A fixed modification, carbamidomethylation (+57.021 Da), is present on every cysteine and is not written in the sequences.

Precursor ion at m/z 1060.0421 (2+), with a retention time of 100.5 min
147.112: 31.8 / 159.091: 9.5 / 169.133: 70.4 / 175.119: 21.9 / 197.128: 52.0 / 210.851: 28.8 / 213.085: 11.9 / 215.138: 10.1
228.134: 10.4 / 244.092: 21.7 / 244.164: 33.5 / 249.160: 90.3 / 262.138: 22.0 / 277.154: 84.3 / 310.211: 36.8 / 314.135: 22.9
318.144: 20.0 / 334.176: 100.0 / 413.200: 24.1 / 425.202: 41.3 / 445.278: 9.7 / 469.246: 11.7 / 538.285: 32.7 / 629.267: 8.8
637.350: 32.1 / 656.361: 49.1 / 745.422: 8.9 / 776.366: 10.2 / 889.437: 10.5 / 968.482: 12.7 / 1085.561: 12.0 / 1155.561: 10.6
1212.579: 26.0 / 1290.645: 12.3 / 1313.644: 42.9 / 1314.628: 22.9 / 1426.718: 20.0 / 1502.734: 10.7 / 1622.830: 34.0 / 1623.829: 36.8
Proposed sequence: LYGYPVLTGGTCTVVIYDK
Estimated confidence: 0.99
Modifications: only the fixed ones
Elemental formula: C98H151N21O29S
Theoretical neutral mass: 2118.0707 Da
Explained intensity: 69%
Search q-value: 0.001
Order taken from the database: L1-Y2, P5-V6, G10-V14
Assignments:
* 334.18 = b3
* 249.16 = a2
* 277.15 = b2
* 169.13 = int PV-CO
* 197.13 = int PV
* 1313.64 = y12
* 425.20 = y3
* 310.21 = int PVL
* 1623.83 = y15 isotope
* 1622.83 = y15
* 538.29 = y4
* 637.35 = y5
* 147.11 = y1
* 1212.58 = y11
* 262.14 = y2
* 318.14 = int GYP
* 1426.72 = y13
* 1155.56 = y10
* 215.14 = int LT

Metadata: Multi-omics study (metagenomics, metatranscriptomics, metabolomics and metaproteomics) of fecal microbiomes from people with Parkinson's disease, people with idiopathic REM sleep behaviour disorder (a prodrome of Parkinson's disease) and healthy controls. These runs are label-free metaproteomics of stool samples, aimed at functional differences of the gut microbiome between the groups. Experimental condition: organism: human gut metagenome; material: feces. The protease used was trypsin. What were the spectra measured on? Q Exactive HF.